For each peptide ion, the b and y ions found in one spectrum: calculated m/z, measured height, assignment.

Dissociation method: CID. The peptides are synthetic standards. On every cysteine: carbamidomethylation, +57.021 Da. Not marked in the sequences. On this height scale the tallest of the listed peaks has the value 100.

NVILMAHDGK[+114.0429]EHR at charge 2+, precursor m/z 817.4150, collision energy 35
'312.18' '20' [y_2]
'327.20' '30' [b_3]
'390.22' '2' [b_7++]
'428.21' '1' [y_6++]
'440.29' '23' [b_4]
'441.22' '9' [y_3]
'476.24' '3' [b_9++]
'496.74' '7' [y_7++]
'532.26' '9' [y_8++]
'571.33' '13' [b_5]
'597.31' '36' [b_10++]
'642.36' '15' [b_6]
'654.32' '44' [y_10++]
'661.83' '8' [b_11++]
'683.36' '52' [y_4]
'710.86' '62' [y_11++]
'730.36' '5' [b_12++]
'740.38' '100' [y_5]
'760.39' '61' [y_12++]
'779.42' '20' [b_7]
'855.41' '48' [y_6]
'894.45' '55' [b_8]
'951.47' '9' [b_9]
'992.47' '75' [y_7]
'1063.50' '85' [y_8]
'1193.61' '12' [b_10]
'1194.54' '53' [y_9]
'1307.63' '28' [y_10]
'1322.65' '25' [b_11]
'1420.71' '6' [y_11]
'1459.71' '15' [b_12]

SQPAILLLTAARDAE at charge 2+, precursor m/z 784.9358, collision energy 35
'334.12' '9' [y_3]
'367.18' '2' [y_7++]
'384.19' '3' [b_4]
'480.26' '3' [y_9++]
'490.23' '43' [y_4]
'497.27' '11' [b_5]
'536.80' '1' [y_10++]
'561.26' '51' [y_5]
'593.35' '4' [y_11++]
'610.36' '14' [b_6]
'618.38' '11' [b_12++]
'628.86' '2' [y_12++]
'632.30' '52' [y_6]
'675.89' '100' [b_13++]
'677.39' '38' [y_13++]
'711.41' '98' [b_14++]
'723.44' '17' [b_7]
'733.35' '51' [y_7]
'741.42' '3' [y_14++]
'836.52' '32' [b_8]
'846.43' '36' [y_8]
'937.57' '29' [b_9]
'959.52' '22' [y_9]
'1008.61' '12' [b_10]
'1072.60' '29' [y_10]
'1079.65' '23' [b_11]
'1185.68' '6' [y_11]
'1235.75' '42' [b_12]
'1350.77' '12' [b_13]
'1353.77' '29' [y_13]
'1421.81' '5' [b_14]

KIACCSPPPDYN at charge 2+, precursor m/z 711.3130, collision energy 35
'296.12' '11' [y_2]
'313.22' '10' [b_3]
'457.71' '2' [b_8++]
'473.25' '5' [b_4]
'506.24' '3' [b_9++]
'508.20' '11' [y_4]
'563.75' '7' [b_10++]
'605.26' '26' [y_5]
'633.28' '16' [b_5]
'645.29' '59' [b_11++]
'702.31' '100' [y_6]
'720.32' '39' [b_6]
'789.34' '14' [y_7]
'817.37' '21' [b_7]
'914.42' '7' [b_8]
'949.37' '4' [y_8]
'1109.40' '15' [y_9]
'1126.50' '16' [b_10]
'1180.44' '2' [y_10]
'1289.57' '5' [b_11]

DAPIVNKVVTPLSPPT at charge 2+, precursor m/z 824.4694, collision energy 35
'314.17' '49' [y_3]
'397.21' '2' [b_4]
'401.20' '11' [y_4]
'496.28' '4' [b_5]
'610.32' '3' [b_6]
'611.34' '96' [y_6]
'712.39' '60' [y_7]
'716.41' '2' [b_14++]
'731.44' '17' [y_14++]
'738.41' '4' [b_7]
'764.94' '2' [b_15++]
'811.46' '8' [y_8]
'837.48' '9' [b_8]
'910.52' '7' [y_9]
'936.55' '66' [b_9]
'1037.60' '100' [b_10]
'1038.62' '39' [y_10]
'1152.66' '6' [y_11]
'1247.74' '17' [b_12]
'1251.73' '2' [y_12]
'1334.77' '67' [b_13]

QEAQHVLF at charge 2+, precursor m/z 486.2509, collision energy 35
'166.09' '47' [y_1]
'258.11' '8' [b_2]
'279.17' '36' [y_2]
'297.64' '3' [b_5++]
'329.15' '4' [b_3]
'347.17' '22' [b_6++]
'357.70' '17' [y_6++]
'378.24' '34' [y_3]
'403.71' '100' [b_7++]
'422.22' '2' [y_7++]
'457.20' '6' [b_4]
'515.30' '16' [y_4]
'594.26' '6' [b_5]
'643.36' '5' [y_5]
'693.33' '28' [b_6]
'714.39' '15' [y_6]
'806.42' '16' [b_7]
'843.44' '1' [y_7]

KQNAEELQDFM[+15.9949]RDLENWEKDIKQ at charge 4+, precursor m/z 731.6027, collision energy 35
'275.17' '1' [y_2]
'388.26' '8' [y_3]
'503.28' '3' [y_4]
'530.77' '6' [y_8++]
'602.29' '1' [b_10++]
'623.31' '10' [y_14+++]
'631.38' '4' [y_5]
'651.84' '4' [y_10++]
'700.33' '6' [b_6]
'704.33' '1' [y_16+++]
'742.03' '4' [y_17+++]
'760.42' '4' [y_6]
'785.04' '3' [y_18+++]
'811.37' '7' [b_13++]
'813.41' '3' [b_7]
'828.06' '3' [y_19+++]
'846.05' '100' [b_20+++]
'851.74' '4' [y_20+++]
'860.92' '3' [y_13++]
'867.91' '3' [b_14++]
'889.75' '11' [y_21+++]
'932.43' '13' [b_15++]
'946.50' '1' [y_7]
'989.45' '10' [b_16++]
'991.97' '4' [y_15++]
'1056.50' '7' [b_9]
'1060.54' '1' [y_8]
'1082.49' '4' [b_17++]
'1147.01' '7' [b_18++]
'1325.12' '4' [b_21++]

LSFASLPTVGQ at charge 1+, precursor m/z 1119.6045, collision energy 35
'501.27' '100' [y_5]
'506.26' '1' [b_5]
'614.35' '8' [y_6]
'619.34' '9' [b_6]
'701.38' '4' [y_7]
'716.40' '7' [b_7]
'772.42' '2' [y_8]
'817.45' '3' [b_8]
'916.51' '37' [b_9]
'919.49' '7' [y_9]
'973.54' '9' [b_10]

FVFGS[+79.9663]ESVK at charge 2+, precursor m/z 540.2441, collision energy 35
'246.18' '4' [y_2]
'247.14' '36' [b_2]
'315.13' '2' [y_5++]
'333.21' '1' [y_3]
'394.21' '12' [b_3]
'417.18' '18' [y_7++]
'451.23' '7' [b_4]
'462.26' '5' [y_4]
'618.23' '2' [b_5]
'629.25' '6' [y_5]
'686.28' '25' [y_6]
'747.27' '1' [b_6]
'833.34' '100' [y_7]
'834.31' '38' [b_7]
'932.41' '4' [y_8]
'933.38' '5' [b_8]

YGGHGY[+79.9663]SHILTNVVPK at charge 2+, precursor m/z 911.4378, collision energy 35
'343.23' '6' [y_3]
'415.17' '5' [b_4]
'442.30' '4' [y_4]
'470.16' '1' [b_8++]
'472.19' '5' [b_5]
'510.81' '2' [y_9++]
'526.70' '1' [b_9++]
'556.35' '6' [y_5]
'583.24' '6' [b_10++]
'633.77' '7' [b_11++]
'657.39' '14' [y_6]
'690.79' '17' [b_12++]
'704.36' '5' [y_12++]
'715.22' '10' [b_6]
'740.32' '60' [b_13++]
'770.48' '21' [y_7]
'772.88' '17' [y_13++]
'789.86' '65' [b_14++]
'801.40' '18' [y_14++]
'802.26' '8' [b_7]
'829.91' '9' [y_15++]
'838.39' '5' [b_15++]
'883.56' '20' [y_8]
'939.31' '8' [b_8]
'1020.62' '7' [y_9]
'1052.40' '26' [b_9]
'1107.65' '15' [y_10]
'1165.48' '21' [b_10]
'1266.53' '6' [b_11]
'1350.68' '4' [y_11]
'1380.57' '4' [b_12]
'1407.70' '16' [y_12]
'1479.64' '21' [b_13]
'1578.71' '100' [b_14]

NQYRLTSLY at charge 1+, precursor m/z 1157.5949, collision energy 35
'406.17' '14' [b_3]
'483.24' '4' [y_4]
'562.27' '49' [b_4]
'596.33' '6' [y_5]
'675.36' '12' [b_5]
'752.43' '16' [y_6]
'776.40' '12' [b_6]
'863.44' '29' [b_7]
'915.49' '31' [y_7]
'976.52' '100' [b_8]
'1043.55' '12' [y_8]

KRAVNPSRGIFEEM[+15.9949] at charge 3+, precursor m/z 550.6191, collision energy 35
'166.05' '5' [y_1]
'295.10' '3' [y_2]
'424.14' '2' [y_3]
'449.21' '1' [y_7++]
'455.31' '5' [b_4]
'483.78' '2' [b_9++]
'492.73' '2' [y_8++]
'540.33' '29' [b_10++]
'541.25' '23' [y_9++]
'569.35' '5' [b_5]
'571.21' '7' [y_4]
'613.86' '14' [b_11++]
'647.81' '1' [y_11++]
'678.38' '32' [b_12++]
'683.33' '1' [y_12++]
'684.29' '2' [y_5]
'741.31' '3' [y_6]
'742.90' '100' [b_13++]
'761.38' '6' [y_13++]

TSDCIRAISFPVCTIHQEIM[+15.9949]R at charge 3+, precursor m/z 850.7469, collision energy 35
'415.20' '3' [y_6++]
'435.24' '2' [y_3]
'471.74' '1' [y_7++]
'522.27' '2' [y_8++]
'564.28' '3' [y_4]
'577.23' '1' [b_5]
'602.28' '2' [y_9++]
'624.81' '2' [b_11++]
'651.82' '2' [y_10++]
'674.34' '2' [b_12++]
'692.34' '9' [y_5]
'700.34' '11' [y_11++]
'733.33' '2' [b_6]
'754.36' '2' [b_13++]
'773.88' '4' [y_12++]
'804.37' '3' [b_7]
'817.39' '10' [y_13++]
'829.40' '100' [y_6]
'909.46' '2' [y_15++]
'917.45' '5' [b_8]
'929.95' '5' [b_16++]
'942.48' '3' [y_7]
'987.51' '2' [y_16++]
'993.98' '7' [b_17++]
'1004.48' '5' [b_9]
'1043.53' '6' [y_8]
'1058.50' '6' [b_18++]
'1115.04' '2' [b_19++]
'1124.06' '2' [y_18++]
'1151.55' '18' [b_10]
'1181.58' '1' [y_19++]
'1188.56' '5' [b_20++]
'1203.56' '5' [y_9]
'1302.63' '1' [y_10]
'1347.67' '6' [b_12]
'1399.68' '2' [y_11]
'1507.70' '1' [b_13]
'1721.83' '3' [b_15]